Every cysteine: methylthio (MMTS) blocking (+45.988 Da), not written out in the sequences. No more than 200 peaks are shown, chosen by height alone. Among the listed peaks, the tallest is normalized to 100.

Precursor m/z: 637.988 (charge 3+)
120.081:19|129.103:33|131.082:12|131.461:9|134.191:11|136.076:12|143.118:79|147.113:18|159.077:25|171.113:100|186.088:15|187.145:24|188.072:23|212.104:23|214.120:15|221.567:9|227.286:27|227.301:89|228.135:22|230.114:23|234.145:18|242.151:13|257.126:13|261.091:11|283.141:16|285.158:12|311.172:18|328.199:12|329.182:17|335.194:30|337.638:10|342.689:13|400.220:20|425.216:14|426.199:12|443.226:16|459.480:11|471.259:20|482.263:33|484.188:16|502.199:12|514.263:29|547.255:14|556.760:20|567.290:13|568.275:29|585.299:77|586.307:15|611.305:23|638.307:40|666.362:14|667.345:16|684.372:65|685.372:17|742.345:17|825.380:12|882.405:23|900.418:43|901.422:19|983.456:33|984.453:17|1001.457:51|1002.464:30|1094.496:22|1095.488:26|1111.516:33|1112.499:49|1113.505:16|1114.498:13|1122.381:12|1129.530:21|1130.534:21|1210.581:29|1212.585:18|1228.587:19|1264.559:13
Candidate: VAASAANVVQTGTMEFTSK - secure, 99%
PTMs: none; Explained intensity: 71%; Cleavages seen: 16 of 18; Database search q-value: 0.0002; Observed mass: 1910.942 Da
Annotation:
171.11	b2
143.12	a2
585.30	b7
684.37	b8
1001.46	y9
1112.50	y10-NH3
900.42	y8
1111.52	y10-H2O
482.26	y4
983.46	y9-H2O
129.10	y1-H2O
335.19	y3
1002.46	y9 M+1
568.28	b7-NH3
1210.58	y11-H2O
159.08	internal AS
882.41	y8-H2O
230.11	internal QT
611.31	y5
212.10	internal QT-H2O
228.14	internal VQ
1129.53	y10
1130.53	y10 M+1
556.76	y10-NH3(2+)
471.26	b6
400.22	b5
1228.59	y11
901.42	y8 M+1
120.08	immonium F
234.15	y2
147.11	y1
311.17	b4-H2O
685.37	b8 M+1
742.35	y6
984.45	y9-H2O M+1
329.18	b4
1113.51	y10-NH3 M+1
667.35	b8-NH3
214.12	internal NV
586.31	b7 M+1
186.09	internal AN
666.36	b8-H2O
242.15	b3
257.13	internal AAN
567.29	b7-H2O
825.38	y7-H2O
131.08	internal AS-CO
285.16	internal ANV
261.09	internal ME

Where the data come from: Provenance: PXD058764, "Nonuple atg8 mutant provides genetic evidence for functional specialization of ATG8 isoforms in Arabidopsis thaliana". Material from Arabidopsis thaliana was analysed. Sample details: strain: Col-0; material: seedlings, 7-day-old; extract: streptavidin pull-down of biotinylated proteins, on-bead trypsin digest. Proteins were proteolysed with trypsin. These are HCD spectra acquired on Orbitrap Exploris 480.